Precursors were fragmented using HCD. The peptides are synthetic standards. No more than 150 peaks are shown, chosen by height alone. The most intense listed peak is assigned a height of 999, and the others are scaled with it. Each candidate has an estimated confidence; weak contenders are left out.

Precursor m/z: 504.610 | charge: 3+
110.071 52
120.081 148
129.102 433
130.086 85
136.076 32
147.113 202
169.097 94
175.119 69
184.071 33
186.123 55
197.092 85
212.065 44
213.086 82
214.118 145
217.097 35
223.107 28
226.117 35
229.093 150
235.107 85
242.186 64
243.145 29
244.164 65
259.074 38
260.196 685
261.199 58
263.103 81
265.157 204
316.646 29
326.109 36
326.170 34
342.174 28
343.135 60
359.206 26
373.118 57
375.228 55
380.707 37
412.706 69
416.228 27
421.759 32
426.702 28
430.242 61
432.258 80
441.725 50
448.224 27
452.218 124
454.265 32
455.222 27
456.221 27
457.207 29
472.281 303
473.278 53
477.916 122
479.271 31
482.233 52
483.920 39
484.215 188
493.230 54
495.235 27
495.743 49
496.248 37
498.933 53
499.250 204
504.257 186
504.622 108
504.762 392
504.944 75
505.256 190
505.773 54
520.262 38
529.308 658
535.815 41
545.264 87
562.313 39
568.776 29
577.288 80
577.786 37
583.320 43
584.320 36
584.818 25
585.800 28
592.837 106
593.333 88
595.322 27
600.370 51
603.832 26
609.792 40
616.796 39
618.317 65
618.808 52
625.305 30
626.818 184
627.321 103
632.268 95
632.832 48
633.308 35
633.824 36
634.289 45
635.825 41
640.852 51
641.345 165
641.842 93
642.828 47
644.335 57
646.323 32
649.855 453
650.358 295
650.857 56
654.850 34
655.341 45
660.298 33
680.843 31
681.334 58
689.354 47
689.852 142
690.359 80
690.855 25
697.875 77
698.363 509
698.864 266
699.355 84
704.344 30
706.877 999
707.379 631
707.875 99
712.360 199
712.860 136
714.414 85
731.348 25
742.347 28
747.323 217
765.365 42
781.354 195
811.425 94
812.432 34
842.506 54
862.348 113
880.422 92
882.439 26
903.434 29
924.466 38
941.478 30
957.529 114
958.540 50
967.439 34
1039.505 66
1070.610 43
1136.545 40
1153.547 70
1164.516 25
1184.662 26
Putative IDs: {"VNNNLDKNKPDLK": 0.99}
Modified residues: none | Residues whose order the peaks leave open: none
Fragment annotation: 706.877: y12++ | 260.196: y2 | 707.379: y12++ isotope | 698.363: y12-NH3++ | 649.855: y11++ | 129.102: y1-H2O | 472.281: y4 | 650.358: y11++ isotope | 698.864: y12-NH3++ isotope | 147.113: y1 | 626.818: b11++ | 641.345: y11-NH3++ | 229.093: internal NN | 214.118: b2 | 957.529: y8 | 592.837: y10++ | 627.321: b11++ isotope | 707.875: y12++ 2nd isotope | 641.842: y11-NH3++ isotope | 593.333: y10++ isotope | 130.086: y1-NH3 | 197.092: b2-NH3 | 714.414: y6 | 213.086: internal PD | 697.875: y12-H2O++ | 242.186: y2-H2O | 343.135: internal NNN | 261.199: y2 isotope | 650.857: y11++ 2nd isotope | 186.123: a2 | 375.228: y3 | 842.506: y7 | 498.933: precursor-NH3+++ | 600.370: y5 | 640.852: y11-H2O++ | 958.540: y8 isotope | 1070.610: y9 | 535.815: y9++ | 326.170: internal PDL | 421.759: y7++ | 454.265: y4-H2O | 479.271: y8++ | 243.145: internal KN | 457.207: internal NNLD | 342.174: internal NNL | 455.222: internal NKPD | 456.221: internal NNNL | 1184.662: y10